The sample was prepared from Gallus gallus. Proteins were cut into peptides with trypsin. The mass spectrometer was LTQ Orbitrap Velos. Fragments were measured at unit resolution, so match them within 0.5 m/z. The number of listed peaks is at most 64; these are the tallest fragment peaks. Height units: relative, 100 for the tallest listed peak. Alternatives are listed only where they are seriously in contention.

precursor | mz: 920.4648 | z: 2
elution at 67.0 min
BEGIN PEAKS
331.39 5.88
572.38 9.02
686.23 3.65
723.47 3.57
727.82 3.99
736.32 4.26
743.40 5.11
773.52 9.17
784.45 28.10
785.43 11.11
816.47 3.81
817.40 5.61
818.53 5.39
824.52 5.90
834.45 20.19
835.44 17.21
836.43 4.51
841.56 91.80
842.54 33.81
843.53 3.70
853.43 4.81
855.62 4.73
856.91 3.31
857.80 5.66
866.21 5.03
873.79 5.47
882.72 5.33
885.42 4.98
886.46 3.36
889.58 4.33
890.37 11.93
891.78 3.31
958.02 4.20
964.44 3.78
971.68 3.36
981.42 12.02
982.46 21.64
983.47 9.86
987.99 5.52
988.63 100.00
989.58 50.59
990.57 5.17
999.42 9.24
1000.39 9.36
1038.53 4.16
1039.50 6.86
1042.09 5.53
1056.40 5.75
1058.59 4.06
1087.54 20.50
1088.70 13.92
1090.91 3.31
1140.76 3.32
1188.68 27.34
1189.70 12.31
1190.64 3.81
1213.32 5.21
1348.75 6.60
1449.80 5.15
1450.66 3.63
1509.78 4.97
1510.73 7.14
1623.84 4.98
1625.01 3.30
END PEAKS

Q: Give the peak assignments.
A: 331.39: y3 +LAK, 572.38: y6 +GAI, 784.45: y8 +PD, 841.56: y9 +G, 988.63: y10 +F, 1087.54: y11 +V, 1188.68: y12 +T, 1348.75: y13 +C[Carbamidomethyl], 1449.80: y14 +T, 999.42: b8, 1056.40: b9 +G, 1509.78: b14, 773.52: y15-18^2, 736.32: b6-17, 834.45: b7-18, 981.42: b8-18, 982.46: b8-17, 1038.53: b9-18, 1039.50: b9-17, 785.43: y8 isotope, 842.54: y9 isotope, 983.47: b8-17 isotope, 989.58: y10 isotope, 1088.70: y11 isotope, 1189.70: y12 isotope, 1450.66: y14 isotope

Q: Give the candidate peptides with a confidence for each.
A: LYNTC[Carbamidomethyl]TVFGPDGAILAK (99%)

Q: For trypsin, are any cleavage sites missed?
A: No, none.

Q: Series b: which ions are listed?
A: b8, b9 and b14.

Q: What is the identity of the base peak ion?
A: The m/z 988.63 peak is y10, meaning the last 10 residues (FGPDGAILAK), charge 1+.